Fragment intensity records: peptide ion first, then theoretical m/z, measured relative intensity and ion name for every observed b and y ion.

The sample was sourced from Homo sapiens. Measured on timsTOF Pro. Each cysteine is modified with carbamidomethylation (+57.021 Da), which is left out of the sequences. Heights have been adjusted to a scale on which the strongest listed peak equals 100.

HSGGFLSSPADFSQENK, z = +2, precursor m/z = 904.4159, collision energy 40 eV
261.16 83 y(2)
339.14 46 b(4)
390.20 32 y(3)
486.21 56 b(5)
518.26 40 y(4)
599.29 82 b(6)
605.29 56 y(5)
686.33 26 b(7)
752.36 100 y(6)
773.36 60 b(8)
1035.47 69 y(9)
1056.47 61 b(11)
1209.54 28 y(11)

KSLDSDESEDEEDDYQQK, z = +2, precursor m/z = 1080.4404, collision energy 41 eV
403.23 41 y(3)
444.25 66 b(4)
531.28 69 b(5)
566.29 16 y(4)
646.30 62 b(6)
681.32 86 y(5)
775.35 64 b(7)
925.39 67 y(7)
1054.43 69 y(8)
1235.49 100 b(11)

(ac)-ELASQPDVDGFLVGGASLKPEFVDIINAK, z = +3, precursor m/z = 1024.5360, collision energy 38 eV
285.14 38 b(2)
332.19 40 y(3)
356.18 100 b(3)
443.21 55 b(4)
445.28 27 y(4)
558.36 8 y(5)
571.27 75 b(5)
637.36 45 y(11)^2
668.33 23 b(6)
673.39 11 y(6)
737.42 39 y(13)^2
783.35 6 b(7)
801.45 37 y(15)^2
829.96 33 y(16)^2
879.49 30 y(17)^2
882.42 24 b(8)
936.04 20 y(18)^2
1012.52 58 b(20)^2
1038.08 16 y(20)^2
1095.59 30 y(21)^2
1145.13 14 y(22)^2
1145.62 33 y(10)
1251.17 85 y(24)^2
1257.62 25 b(24)^2
1315.20 41 y(25)^2
1358.71 25 y(26)^2
1394.23 24 y(27)^2
1473.83 24 y(13)

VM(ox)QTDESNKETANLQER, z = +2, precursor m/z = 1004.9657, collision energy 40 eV
432.22 76 y(3)
591.24 79 b(5)
730.38 61 y(6)
831.43 42 y(7)
960.47 30 y(8)
1533.71 100 y(13)

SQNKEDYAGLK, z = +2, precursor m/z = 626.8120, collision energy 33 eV
216.10 47 b(2)
260.20 48 y(2)
317.22 77 y(3)
330.14 35 b(3)
388.26 55 y(4)
458.24 21 b(4)
551.32 52 y(5)
587.28 42 b(5)
666.35 64 y(6)
702.31 50 b(6)
795.39 100 y(7)
865.37 26 b(7)
923.48 34 y(8)
993.43 18 b(9)
1037.53 36 y(9)
1106.51 31 b(10)

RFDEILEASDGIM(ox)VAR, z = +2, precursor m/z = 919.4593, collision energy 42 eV
304.18 12 b(2)
345.22 13 y(3)
419.20 65 b(3)
492.26 18 y(4)
548.25 39 b(4)
605.34 3 y(5)
661.33 30 b(5)
662.37 100 y(6)
774.41 25 b(6)
777.39 9 y(7)
864.42 3 y(8)
903.46 29 b(7)
935.46 31 y(9)
974.49 6 b(8)
1061.53 3 b(9)
1064.50 12 y(10)
1176.55 33 b(10)
1177.59 14 y(11)
1233.57 7 b(11)
1290.67 18 y(12)
1346.66 15 b(12)
1419.71 8 y(13)